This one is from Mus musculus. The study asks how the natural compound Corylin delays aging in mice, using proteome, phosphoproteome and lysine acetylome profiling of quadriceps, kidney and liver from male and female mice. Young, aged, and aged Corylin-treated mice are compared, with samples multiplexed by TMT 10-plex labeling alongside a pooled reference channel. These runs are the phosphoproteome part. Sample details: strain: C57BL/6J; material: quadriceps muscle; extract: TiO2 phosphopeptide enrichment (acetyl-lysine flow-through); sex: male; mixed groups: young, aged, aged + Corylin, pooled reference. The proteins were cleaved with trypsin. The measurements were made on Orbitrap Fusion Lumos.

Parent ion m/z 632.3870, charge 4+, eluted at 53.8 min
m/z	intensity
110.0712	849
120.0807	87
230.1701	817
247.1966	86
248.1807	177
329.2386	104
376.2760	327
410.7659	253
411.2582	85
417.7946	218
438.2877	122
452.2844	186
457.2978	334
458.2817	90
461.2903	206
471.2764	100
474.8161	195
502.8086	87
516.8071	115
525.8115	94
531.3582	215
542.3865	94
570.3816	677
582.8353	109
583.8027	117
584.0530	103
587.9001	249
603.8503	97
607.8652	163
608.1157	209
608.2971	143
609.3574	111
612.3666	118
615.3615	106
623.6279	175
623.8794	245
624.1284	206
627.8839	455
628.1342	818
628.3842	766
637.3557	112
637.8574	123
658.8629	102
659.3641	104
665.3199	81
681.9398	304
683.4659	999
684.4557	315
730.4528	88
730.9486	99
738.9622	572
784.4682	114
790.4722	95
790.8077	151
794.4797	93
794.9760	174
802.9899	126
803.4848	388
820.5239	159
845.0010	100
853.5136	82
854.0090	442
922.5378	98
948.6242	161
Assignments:
376.28: y1
417.79: y3++
948.62: y4
474.82: y4++
531.36: y5++
587.90: y6++
681.94: y8++
738.96: y9++
803.48: y10++
854.01: y11++
922.54: y12++
615.36: y12+++
329.24: b1
457.30: b2
570.38: b3
683.47: b4
820.52: b5
410.77: b5++
461.29: b6++
525.81: b7++
582.84: b8++
730.45: y9-NH3++
794.48: y10-H2O++
794.98: y10-NH3++
845.00: y11-H2O++
452.28: b6-H2O++
516.81: b7-H2O++
542.39: a3
627.88: p-H2O++++
628.13: p-NH3++++
110.07: imm. H
230.17: cleaved tag
628.38: p-NH3++++ isotope
730.95: y9-NH3++ isotope
Peptide call: (tmt)-VQLLHTQ(deam)NTSLINTK(tmt)K(tmt) - very likely, 90%
Calculated mass: 2525.5150 Da | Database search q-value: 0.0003 | Observed mass: 2525.519 Da